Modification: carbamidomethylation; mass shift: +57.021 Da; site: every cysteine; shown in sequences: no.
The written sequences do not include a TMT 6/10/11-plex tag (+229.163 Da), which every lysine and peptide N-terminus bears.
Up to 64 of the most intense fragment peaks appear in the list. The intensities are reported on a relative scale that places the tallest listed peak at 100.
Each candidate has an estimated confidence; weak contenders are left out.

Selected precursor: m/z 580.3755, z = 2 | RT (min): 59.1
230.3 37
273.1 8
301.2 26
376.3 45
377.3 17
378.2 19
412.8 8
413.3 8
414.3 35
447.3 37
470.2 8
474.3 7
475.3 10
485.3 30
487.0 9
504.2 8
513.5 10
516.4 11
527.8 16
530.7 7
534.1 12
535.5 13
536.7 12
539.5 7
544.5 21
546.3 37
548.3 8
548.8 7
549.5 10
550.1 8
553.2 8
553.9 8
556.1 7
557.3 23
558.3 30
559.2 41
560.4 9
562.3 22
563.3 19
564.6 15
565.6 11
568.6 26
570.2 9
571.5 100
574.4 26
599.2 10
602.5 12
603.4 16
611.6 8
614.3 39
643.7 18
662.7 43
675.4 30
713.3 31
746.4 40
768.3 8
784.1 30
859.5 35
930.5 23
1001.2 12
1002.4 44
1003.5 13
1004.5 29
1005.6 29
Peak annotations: 376.3 y1, 447.3 y2, 546.3 y3, 675.4 y4, 746.4 y5, 859.5 y6, 301.2 b1, 414.3 b2, 485.3 b3, 614.3 b4, 713.3 b5, 273.1 a1, 571.5 prec-18(2+)
Ranked matches:
1. ALAEVAK, probability 0.50
2. AIAEVAK, probability 0.50
Mass alone cannot separate the I and L versions.

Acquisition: Taxon: Mus musculus. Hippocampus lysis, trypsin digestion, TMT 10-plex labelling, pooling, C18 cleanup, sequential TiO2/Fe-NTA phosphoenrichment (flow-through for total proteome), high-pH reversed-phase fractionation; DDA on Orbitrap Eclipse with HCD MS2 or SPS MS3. Sample details: strain: C57BL/6J background; material: hippocampus; time: postnatal day 20; extract: total proteome (phospho-enrichment flow-through), high-pH reversed-phase fraction; tmt mix: 5 control and 5 Ndr1/2 double knockout hippocampi; fraction: high-pH fraction 4. Proteins were proteolysed with trypsin. Acquired on Orbitrap Eclipse with CID. The fragment scans are low resolution (about ±0.5 m/z).